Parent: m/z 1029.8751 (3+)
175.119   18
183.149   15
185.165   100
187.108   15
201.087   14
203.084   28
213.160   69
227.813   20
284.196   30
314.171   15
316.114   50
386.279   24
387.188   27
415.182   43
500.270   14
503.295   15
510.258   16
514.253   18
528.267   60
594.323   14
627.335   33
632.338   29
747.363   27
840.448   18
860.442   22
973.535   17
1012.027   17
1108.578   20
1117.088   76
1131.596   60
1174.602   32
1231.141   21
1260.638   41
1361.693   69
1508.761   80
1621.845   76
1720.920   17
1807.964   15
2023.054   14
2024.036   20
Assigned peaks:
y1: 175.119
a2: 185.165
internal SV: 187.108
internal AE: 201.087
b2: 213.160
b3: 284.196
internal IAE: 314.171
internal AED: 316.114
internal EEK: 387.188
internal AEDV: 415.182
a5: 500.270
y4: 503.295
b5-H2O: 510.258
b5: 528.267
b6: 627.335
y5: 632.338
y6: 747.363
y7: 860.442
y8: 973.535
y18 2+: 1012.027
y20-NH3 2+: 1108.578
y20 2+: 1117.088
y10: 1131.596
y21 2+: 1174.602
y22 2+: 1231.141
y11: 1260.638
y12: 1361.693
y13: 1508.761
y14: 1621.845
y15: 1720.920
y16: 1807.964
y18: 2023.054
Hits:
#1 VIAEDVIDPITNSVLFTEGTLIDEEKAR (prob. 99%)
Modifications: none
Formula: C136H223N33O48
Theoretical neutral mass: 3086.6023 Da
Precursor mass error: +0.4 ppm
Explained intensity: 88%
Backbone bonds with an ion: 20 of 27
Protein match: DNA-directed RNA polymerase subunit beta' (rpoC, A0A690KMH4)
Precursor neutral mass: 3086.603 Da

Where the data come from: Proteolytic enzyme: trypsin. Source instrument: Orbitrap Exploris 240.